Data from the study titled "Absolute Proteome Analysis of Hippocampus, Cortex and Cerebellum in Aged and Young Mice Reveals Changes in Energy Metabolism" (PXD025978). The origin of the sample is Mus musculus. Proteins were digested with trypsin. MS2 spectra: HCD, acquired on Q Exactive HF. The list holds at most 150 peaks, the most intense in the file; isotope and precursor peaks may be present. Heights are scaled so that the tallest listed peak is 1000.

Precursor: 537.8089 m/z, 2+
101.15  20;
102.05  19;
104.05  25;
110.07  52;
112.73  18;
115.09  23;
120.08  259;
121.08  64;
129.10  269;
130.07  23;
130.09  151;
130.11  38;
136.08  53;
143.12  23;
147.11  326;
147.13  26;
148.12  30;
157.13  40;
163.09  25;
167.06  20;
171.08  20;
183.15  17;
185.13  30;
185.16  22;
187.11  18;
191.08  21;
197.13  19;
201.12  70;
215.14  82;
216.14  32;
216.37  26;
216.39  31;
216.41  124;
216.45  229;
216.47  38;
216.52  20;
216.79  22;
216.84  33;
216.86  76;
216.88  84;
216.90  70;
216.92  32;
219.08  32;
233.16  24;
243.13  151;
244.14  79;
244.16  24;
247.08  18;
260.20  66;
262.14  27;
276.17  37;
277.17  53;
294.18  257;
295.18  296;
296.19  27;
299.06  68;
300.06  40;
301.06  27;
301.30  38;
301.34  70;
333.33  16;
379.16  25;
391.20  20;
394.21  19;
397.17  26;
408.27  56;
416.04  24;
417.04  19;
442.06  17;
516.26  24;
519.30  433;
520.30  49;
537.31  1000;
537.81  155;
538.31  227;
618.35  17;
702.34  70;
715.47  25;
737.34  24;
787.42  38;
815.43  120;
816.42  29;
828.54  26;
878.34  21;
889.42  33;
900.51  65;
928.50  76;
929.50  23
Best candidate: DMIRWLLK 0.99
Molecular formula: C50H83N13O11S
Calculated monoisotopic mass: 1073.6056 Da
Error: -2.2 ppm
Source protein: E3 ubiquitin-protein ligase UBR2 (Ubr2, Q6WKZ8)
Protein's organism: Mus musculus
Neutral mass: 1073.603 Da
Order not shown by the fragments: D1-M2
What each peak is: 104.05 = immonium M, 129.10 = y1-H2O, 130.09 = y1-NH3, 130.11 = y1-H2O+i, 147.11 = y1, 148.12 = y1+i, 219.08 = a2, 247.08 = b2, 260.20 = y2, 516.26 = b4, 537.81 = precursor²⁺, 702.34 = b5, 715.47 = y5, 787.42 = a6, 815.43 = b6, 828.54 = y6, 900.51 = a7, 928.50 = b7, 929.50 = b7+i